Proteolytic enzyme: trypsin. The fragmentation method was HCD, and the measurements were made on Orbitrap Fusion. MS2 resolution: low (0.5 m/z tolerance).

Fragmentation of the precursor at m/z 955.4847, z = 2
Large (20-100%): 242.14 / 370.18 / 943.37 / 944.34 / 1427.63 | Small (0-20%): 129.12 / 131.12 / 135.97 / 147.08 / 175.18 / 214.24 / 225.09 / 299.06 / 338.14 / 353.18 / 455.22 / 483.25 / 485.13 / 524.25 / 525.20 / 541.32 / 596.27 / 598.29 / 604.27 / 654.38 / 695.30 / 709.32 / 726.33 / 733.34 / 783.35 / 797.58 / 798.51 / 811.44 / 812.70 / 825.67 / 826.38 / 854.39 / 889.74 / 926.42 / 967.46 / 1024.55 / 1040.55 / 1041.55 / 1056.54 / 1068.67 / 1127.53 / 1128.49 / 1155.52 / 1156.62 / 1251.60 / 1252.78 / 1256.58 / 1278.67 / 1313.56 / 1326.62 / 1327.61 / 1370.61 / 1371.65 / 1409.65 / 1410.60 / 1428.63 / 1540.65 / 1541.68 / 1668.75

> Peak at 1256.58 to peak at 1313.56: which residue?
The separation is 56.98, consistent with glycine (G) at residue mass 57.02.

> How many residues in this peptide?
Peptide length = 18 residues.

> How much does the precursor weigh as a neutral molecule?
The expression (m/z − 1.00728) × 2 evaluates to 1908.955 Da.

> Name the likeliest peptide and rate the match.
LQQLGGGEAIPLEGREEN - 99%

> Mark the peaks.
y5	604.27
y6	733.34
y8	943.37
y9	1056.54
y10	1127.53
y11	1256.58
y12	1313.56
y13	1370.61
y14	1427.63
y15	1540.65
y16	1668.75
b2	242.14
b3	370.18
b4	483.25
b7	654.38
b8	783.35
b9	854.39
b10	967.46
y8-17	926.42
y14-18	1409.65
y14-17	1410.60
b2-17	225.09
b3-17	353.18
a2	214.24
a4	455.22
a13	1278.67
y8 M+1	944.34
y10 M+1	1128.49
y13 M+1	1371.65
y14 M+1	1428.63
y15 M+1	1541.68

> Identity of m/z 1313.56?
The signal at m/z 1313.56 corresponds to y12, namely the last 12 residues (GEAIPLEGREEN), charge 1+.